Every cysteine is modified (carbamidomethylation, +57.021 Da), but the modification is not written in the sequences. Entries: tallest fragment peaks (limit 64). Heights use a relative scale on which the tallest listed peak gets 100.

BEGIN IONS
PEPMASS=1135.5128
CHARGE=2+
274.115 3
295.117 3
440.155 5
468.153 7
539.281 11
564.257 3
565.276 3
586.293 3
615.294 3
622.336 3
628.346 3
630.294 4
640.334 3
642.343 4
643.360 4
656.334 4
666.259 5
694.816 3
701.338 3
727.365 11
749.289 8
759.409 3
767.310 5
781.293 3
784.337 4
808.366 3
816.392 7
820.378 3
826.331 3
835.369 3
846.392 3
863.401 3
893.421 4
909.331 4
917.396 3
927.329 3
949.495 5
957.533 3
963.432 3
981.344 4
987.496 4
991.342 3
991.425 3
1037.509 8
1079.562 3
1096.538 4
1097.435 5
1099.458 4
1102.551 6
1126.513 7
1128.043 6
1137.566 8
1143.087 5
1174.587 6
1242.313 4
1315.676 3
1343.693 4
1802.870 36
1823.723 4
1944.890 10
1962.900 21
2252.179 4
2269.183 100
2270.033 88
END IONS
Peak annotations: 539.281 [y4], 640.334 [y5], 727.365 [y6], 987.496 [y8], 1102.551 [y9], 1343.693 [y12], 1802.870 [y16], 1962.900 [y17], 468.153 [b4], 666.259 [b6], 767.310 [b7], 927.329 [b8], 1097.435 [b10], 893.421 [y16-NH3^2], 1944.890 [y17-H2O], 749.289 [b7-H2O], 909.331 [b8-H2O], 1126.513 [precursor-H2O^2], 2270.033 [precursor], 630.294 [PTTCGI internal]
Candidates: {"GSYCPTTCGIADFLSTYQTK": "99%"}
Mods: only the fixed ones; Calculated monoisotopic mass: 2269.0031 Da; Intensity explained: 48%; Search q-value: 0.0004; From protein: Fibrinogen gamma chain (FGG, P02679); Protein positions: 42-61; Species: Homo sapiens; Neutral mass: 2269.011 Da; Order taken from the database: G1-Y3, P5-T6, G9-I10, F13-L14, Y17-K20

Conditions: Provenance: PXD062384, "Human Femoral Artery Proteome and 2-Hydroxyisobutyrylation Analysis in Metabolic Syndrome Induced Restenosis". Sample organism: Homo sapiens. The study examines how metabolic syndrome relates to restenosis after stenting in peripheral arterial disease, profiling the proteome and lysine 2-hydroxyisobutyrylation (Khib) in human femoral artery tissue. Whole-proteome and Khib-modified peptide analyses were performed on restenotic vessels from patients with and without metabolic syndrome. The protein sample was treated with trypsin for digestion. MS used: timsTOF Pro. Fragment m/z values are singly charged equivalents where a charge could be assigned, and as recorded otherwise.